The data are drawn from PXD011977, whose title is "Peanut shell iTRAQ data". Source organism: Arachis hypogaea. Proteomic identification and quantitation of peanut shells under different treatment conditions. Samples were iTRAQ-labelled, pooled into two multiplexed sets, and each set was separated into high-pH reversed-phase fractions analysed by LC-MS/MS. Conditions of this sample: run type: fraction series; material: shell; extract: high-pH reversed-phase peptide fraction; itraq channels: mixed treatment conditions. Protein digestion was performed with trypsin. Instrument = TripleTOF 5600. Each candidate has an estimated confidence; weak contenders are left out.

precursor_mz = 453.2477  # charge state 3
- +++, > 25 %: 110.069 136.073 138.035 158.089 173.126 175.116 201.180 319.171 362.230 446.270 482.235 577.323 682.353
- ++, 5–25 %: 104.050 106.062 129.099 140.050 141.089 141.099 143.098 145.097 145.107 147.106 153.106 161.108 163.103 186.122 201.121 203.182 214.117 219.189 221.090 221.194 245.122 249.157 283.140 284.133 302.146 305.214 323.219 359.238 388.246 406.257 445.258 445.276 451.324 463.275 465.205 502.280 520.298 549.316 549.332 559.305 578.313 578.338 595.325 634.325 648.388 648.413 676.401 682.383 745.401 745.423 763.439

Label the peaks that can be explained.
y1 = 175.116 | y3 = 319.171 | y4 = 482.235 | y5 = 595.325 | y6 = 682.353 | b1 = 362.230 | b2 = 463.275 | b3 = 520.298 | b4 = 577.323 | b5 = 676.401 | b6 = 763.439 | y2-NH3 = 245.122 | y3-NH3 = 302.146 | y4-NH3 = 465.205 | b2-H2O = 445.276 | b4-H2O = 559.305 | b6-H2O = 745.423 | a4 = 549.332 | internal SI-CO = 173.126 | internal SI = 201.121 | internal GGV = 214.117 | internal YG = 221.090 | immonium Y = 136.073 | cleaved tag = 305.214

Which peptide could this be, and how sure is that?
[+304.2054]-GTGGVSIYGSR, probability 99%

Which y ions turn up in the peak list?
y1, y3, y4, y5 and y6.

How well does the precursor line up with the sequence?
That is an error of -6.7 ppm, since the calculated m/z is 453.2508.

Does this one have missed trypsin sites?
Missed cleavages: none.